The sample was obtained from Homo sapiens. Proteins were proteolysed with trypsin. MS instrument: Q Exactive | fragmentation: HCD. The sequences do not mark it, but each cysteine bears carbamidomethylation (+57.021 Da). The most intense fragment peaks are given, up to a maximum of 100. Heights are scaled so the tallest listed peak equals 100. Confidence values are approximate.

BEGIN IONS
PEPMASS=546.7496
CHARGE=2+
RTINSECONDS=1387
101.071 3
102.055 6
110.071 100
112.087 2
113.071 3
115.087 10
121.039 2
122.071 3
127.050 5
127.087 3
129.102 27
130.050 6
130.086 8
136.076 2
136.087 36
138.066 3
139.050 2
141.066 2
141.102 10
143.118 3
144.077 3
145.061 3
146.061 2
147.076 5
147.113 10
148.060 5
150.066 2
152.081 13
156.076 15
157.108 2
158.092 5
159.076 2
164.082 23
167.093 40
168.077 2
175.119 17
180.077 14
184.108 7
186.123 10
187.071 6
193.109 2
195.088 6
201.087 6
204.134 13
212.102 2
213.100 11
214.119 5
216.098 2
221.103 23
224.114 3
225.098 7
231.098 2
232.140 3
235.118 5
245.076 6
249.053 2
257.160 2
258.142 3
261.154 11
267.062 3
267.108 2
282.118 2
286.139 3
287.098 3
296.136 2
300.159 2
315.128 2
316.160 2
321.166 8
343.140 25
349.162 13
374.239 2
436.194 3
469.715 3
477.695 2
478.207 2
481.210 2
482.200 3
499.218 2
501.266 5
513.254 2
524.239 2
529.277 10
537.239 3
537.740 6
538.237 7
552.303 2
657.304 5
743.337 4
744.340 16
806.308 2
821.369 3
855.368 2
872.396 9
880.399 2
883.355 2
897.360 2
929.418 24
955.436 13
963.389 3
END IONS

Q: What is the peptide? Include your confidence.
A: (+26)-HGQSGSSGHGR 0.85

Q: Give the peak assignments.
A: 101.071 is Imm-Q, 110.071 is Imm-H, 112.087 is Imm-R-NH3, 127.050 is internal SG-H2O, 136.087 is a1, 145.061 is internal SG, 157.108 is y1-H2O, 158.092 is y1-NH3, 164.082 is b1, 167.093 is internal GH-CO, 175.119 is y1, 193.109 is a2, 195.088 is internal GH, 216.098 is internal QS, 221.103 is b2, 232.140 is y2, 282.118 is internal SGH, 321.166 is a3, 349.162 is b3, 436.194 is b4, 513.254 is y5, 537.740 is parent-H2O++, 538.237 is parent-NH3++, 657.304 is y7, 744.340 is y8, 855.368 is y9-NH3, 872.396 is y9, 929.418 is y10